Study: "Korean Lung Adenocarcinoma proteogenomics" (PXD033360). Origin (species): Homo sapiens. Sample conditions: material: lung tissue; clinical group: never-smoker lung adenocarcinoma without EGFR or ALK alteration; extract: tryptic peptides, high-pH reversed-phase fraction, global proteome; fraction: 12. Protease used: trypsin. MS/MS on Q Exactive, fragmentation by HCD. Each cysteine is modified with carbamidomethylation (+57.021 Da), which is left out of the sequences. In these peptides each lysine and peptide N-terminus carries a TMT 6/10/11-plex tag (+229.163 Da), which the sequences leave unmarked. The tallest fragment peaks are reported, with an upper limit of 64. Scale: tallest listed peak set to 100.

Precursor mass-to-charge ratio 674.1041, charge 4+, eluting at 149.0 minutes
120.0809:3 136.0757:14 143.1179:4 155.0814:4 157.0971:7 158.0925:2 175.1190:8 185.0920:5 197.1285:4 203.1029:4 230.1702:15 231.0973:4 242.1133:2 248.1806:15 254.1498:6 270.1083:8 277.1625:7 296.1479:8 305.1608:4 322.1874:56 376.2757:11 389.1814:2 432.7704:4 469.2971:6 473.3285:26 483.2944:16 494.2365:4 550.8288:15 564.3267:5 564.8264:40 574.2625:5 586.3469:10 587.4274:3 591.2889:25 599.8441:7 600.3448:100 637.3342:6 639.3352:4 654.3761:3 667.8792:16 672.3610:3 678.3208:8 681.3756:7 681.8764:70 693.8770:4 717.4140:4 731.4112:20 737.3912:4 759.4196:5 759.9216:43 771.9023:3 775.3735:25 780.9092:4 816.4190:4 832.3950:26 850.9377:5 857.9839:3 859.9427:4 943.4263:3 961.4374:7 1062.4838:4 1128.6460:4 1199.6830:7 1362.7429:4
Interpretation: KYNTYAYVGLTEGPSPGDFR
Match confidence: firm, 99%
Modifications: only the fixed ones; Theoretical neutral mass: 2692.3903 Da; Bonds covered: 17 of 19; Order not shown by the fragments: Y2-N3, G17-D18
Assigned peaks: {"120.0809": "Imm-F", "136.0757": "Imm-Y", "155.0814": "internal GP", "157.0971": "internal VG", "158.0925": "y1-NH3", "175.1190": "y1", "185.0920": "internal PS", "203.1029": "internal TE-CO", "230.1702": "cleaved tag", "231.0973": "internal TE", "242.1133": "internal GPS", "270.1083": "internal PGD", "296.1479": "y5²⁺", "305.1608": "y2-NH3", "322.1874": "y2", "432.7704": "b3²⁺", "483.2944": "b4²⁺", "494.2365": "y4", "564.8264": "b5²⁺", "574.2625": "y5-NH3", "587.4274": "b1", "591.2889": "y5", "600.3448": "b6²⁺", "678.3208": "y6", "681.8764": "b7²⁺", "731.4112": "b8²⁺", "759.9216": "b9²⁺", "775.3735": "y7", "832.3950": "y8", "857.9839": "b11-H2O²⁺", "943.4263": "y9-H2O", "961.4374": "y9", "1062.4838": "y10", "1128.6460": "b5", "1199.6830": "b6", "1362.7429": "b7"}